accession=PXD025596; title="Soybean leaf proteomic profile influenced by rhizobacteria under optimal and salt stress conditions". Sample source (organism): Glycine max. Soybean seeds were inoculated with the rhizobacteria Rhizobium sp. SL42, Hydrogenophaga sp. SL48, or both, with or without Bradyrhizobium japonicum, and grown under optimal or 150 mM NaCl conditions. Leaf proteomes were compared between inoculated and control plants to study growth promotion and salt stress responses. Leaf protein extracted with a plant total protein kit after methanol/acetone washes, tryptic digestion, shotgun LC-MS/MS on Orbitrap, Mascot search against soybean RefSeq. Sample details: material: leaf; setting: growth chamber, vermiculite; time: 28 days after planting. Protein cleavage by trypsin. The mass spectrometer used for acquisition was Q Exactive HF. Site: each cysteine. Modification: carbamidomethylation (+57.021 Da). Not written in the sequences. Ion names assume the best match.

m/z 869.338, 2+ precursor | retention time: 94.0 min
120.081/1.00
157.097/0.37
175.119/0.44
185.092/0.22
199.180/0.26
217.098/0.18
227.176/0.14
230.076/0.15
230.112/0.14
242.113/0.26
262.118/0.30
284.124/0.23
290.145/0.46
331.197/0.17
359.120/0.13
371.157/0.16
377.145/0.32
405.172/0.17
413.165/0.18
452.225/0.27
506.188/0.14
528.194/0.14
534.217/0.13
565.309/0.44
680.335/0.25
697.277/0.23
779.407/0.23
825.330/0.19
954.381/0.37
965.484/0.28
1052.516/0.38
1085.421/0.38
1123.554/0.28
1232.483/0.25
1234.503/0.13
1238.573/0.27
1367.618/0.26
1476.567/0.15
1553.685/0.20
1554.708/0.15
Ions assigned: 120.081 is immonium F, 290.145 is y2, 175.119 is y1, 1085.421 is y8, 954.381 is y7, 377.145 is b3, 262.118 is b2, 1232.483 is y9, 697.277 is y5, 825.330 is y6, 405.172 is y3, 1476.567 is y11, 230.076 is ND internal, 506.188 is b4, 534.217 is y4, 359.120 is NDE internal
Proposed sequence: FNDEFMEQYEDDR
Match confidence: 99%
Also possible: none in contention
Elemental formula: C74H100N18O29S
Monoisotopic mass: 1736.6624 Da
Matched intensity: 46%
Measured neutral mass: 1736.661 Da